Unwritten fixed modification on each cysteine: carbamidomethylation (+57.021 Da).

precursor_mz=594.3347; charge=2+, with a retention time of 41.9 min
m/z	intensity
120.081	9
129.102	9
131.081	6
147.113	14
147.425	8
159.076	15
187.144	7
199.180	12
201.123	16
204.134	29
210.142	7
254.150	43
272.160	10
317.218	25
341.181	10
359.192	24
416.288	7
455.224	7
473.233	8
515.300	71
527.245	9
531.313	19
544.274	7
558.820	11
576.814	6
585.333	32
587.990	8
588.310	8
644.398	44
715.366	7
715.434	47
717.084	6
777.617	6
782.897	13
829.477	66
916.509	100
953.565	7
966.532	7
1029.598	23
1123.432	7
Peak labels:
129.102	y1-H2O
131.081	a2
147.113	y1
159.076	b2
201.123	int. SL
204.134	y2
254.150	b3-H2O
272.160	b3
317.218	y3
341.181	b4-H2O
359.192	b4
416.288	y4
455.224	b5-H2O
473.233	b5
515.300	y10(2+)
527.245	b6-NH3
531.313	y5
544.274	b6
558.820	y11(2+)
585.333	precursor-H2O(2+)
644.398	y6
715.434	y7
829.477	y8
916.509	y9
966.532	b10-H2O
1029.598	y10
Possible sequences:
#1 ASLSNALDVLGK | high
Molecular formula: C51H90N14O18
Calculated monoisotopic mass: 1186.6558 Da
Mass error: -0.8 ppm
Explained intensity: 85%
Bond coverage: 11 of 11
Order not shown by the fragments: none

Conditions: Conditions of this sample: run type: standard. Tandem mass spectra were obtained by HCD. Material: synthetic peptides.